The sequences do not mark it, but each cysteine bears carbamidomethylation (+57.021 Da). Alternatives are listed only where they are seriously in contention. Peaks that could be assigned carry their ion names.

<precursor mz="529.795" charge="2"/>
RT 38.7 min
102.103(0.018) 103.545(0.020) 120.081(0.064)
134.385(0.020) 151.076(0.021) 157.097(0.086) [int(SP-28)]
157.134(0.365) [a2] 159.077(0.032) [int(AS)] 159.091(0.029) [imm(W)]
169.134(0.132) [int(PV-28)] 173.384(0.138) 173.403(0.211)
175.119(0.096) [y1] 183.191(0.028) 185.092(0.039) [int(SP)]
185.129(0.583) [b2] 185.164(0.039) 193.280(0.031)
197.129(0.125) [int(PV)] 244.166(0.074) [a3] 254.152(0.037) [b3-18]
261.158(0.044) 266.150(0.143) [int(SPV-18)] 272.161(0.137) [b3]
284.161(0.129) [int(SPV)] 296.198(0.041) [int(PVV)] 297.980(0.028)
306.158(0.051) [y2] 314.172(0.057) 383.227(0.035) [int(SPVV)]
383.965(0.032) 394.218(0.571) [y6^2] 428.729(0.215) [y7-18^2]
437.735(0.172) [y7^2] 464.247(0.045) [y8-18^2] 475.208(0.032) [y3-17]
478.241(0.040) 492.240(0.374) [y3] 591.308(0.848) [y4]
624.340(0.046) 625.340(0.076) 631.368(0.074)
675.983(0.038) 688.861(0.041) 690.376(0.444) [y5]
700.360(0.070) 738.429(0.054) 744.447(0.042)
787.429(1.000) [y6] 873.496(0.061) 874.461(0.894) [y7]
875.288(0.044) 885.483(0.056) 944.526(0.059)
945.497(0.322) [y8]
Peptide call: LASPVVWMR
Probability correct: 0.99
Monoisotopic mass: 1057.5743 Da
Intensity explained: 83%
Bond coverage: 8 of 8
Stretches of unproven order: none

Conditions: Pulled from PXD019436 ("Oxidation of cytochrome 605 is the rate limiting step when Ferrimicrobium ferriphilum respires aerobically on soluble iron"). Derived from Ferrimicrobium acidiphilum DSM 19497. Sample conditions: run type: fraction series; strain: DSM 19497; material: cells; fraction: basic reverse phase fraction 02. Digestion enzyme: trypsin. These are HCD spectra acquired on Orbitrap Fusion.